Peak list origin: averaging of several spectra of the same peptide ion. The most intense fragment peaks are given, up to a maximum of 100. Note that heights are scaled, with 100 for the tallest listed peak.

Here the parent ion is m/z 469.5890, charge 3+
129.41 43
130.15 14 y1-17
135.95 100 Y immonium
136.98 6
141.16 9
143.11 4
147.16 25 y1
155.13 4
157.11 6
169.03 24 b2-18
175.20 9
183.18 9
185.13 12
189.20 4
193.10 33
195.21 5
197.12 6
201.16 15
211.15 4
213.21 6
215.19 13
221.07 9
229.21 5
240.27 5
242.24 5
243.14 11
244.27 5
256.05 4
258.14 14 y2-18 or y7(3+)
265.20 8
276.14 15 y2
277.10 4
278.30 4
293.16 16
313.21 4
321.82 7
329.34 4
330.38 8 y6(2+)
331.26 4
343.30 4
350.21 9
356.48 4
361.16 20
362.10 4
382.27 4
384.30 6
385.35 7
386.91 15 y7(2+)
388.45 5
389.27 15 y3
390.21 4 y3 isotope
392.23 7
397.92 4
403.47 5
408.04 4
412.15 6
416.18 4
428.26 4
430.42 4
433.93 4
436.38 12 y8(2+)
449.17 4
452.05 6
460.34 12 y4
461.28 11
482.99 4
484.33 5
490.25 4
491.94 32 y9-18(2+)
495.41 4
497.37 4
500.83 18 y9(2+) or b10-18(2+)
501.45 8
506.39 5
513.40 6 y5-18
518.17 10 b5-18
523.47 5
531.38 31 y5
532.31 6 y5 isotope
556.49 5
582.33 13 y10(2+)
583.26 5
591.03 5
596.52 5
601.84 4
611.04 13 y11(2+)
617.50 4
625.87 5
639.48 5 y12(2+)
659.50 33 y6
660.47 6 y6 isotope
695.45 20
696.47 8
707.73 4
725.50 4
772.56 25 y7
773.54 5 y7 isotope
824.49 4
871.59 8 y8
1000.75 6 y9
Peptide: EGGYEVIKAAIEK (0.99)
Formula: C63H103N15O21
Theoretical neutral mass: 1405.7453 Da

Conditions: Source organism: Zea mays. The spectra were recorded with HCD fragmentation. Fragment tolerance: 0.5 m/z.